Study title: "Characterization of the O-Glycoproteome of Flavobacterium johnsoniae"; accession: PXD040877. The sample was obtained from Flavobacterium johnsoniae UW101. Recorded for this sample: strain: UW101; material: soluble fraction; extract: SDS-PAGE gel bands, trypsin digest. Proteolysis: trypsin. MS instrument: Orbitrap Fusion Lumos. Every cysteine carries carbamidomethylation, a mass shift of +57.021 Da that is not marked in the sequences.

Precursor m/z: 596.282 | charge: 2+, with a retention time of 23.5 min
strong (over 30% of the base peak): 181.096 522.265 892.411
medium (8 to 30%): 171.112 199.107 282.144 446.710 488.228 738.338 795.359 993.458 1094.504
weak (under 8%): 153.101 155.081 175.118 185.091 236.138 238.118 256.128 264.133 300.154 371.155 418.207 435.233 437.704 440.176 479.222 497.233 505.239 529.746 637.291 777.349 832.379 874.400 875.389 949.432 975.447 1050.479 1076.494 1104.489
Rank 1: PTTPGTDSPYR, probability 0.99
Mods: none
Theoretical neutral mass: 1190.5568 Da
Intensity explained: 95%
Bond coverage: 9 of 10
From protein: Glutamine--tRNA ligase (Fjoh_1012, A5FL79)
Precursor neutral mass: 1190.549 Da
Peptide ends: one end was not made by the enzyme
Order taken from the database: P9-Y10
Ions assigned: 892.411 y8 | 522.265 y4 | 181.096 b2-18 | 282.144 b3-18 | 795.359 y7 | 993.458 y9 | 446.710 y8^2 | 1094.504 y10 | 171.112 a2 | 199.107 b2 | 738.338 y6 | 488.228 y9-18^2 | 238.118 internal TPG-18 | 185.091 internal SP | 637.291 y5 | 437.704 y8-18^2 | 435.233 y3 | 175.118 y1 | 875.389 y8-17 | 497.233 y9^2 | 418.207 y3-17 | 256.128 internal TPG | 300.154 b3 | 874.400 y8-18 | 155.081 internal PG | 371.155 internal PGTD | 975.447 y9-18 | 505.239 y4-17 | 777.349 y7-18 | 1076.494 y10-18